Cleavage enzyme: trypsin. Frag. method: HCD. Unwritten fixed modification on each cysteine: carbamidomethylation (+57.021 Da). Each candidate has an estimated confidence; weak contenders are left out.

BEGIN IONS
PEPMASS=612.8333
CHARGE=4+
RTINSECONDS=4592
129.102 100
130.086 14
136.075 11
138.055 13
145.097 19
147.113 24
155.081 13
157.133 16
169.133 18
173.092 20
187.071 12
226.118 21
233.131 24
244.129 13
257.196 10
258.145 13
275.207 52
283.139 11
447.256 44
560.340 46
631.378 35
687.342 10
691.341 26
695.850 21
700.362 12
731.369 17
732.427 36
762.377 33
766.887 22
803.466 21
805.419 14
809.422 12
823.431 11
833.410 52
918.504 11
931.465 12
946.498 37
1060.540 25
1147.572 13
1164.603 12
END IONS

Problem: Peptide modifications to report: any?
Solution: Modifications to report: none.

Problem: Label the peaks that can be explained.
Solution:
y1	147.113
y2	275.207
y4	447.256
y5	560.340
y6	631.378
y7	732.427
y8	803.466
b5	691.341
b6	762.377
b7	833.410
b8	946.498
b9	1060.540
b10	1147.572
b12^2+	695.850
b13^2+	731.369
b14^2+	766.887
b15^2+	823.431
y1-18	129.102
y1-17	130.086
y2-18	257.196
b12-17^2+	687.342
a7	805.419
a8	918.504
internal AT-28	145.097
internal AT-18	155.081
internal AT	173.092
internal DA	187.071
internal KD	244.129
Imm-Y	136.075

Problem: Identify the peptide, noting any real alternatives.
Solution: LREYEAALNSKDAALATALGDKK 99%

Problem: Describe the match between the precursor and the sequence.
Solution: Using the theoretical m/z of 612.8328, one obtains an error of +0.9 ppm.

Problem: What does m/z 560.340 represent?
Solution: m/z: 560.340 | Ion: y5 | Description: the last 5 residues (LGDKK), charge 1+

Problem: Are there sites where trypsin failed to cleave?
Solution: The count is 3, after R2, K11 and K22.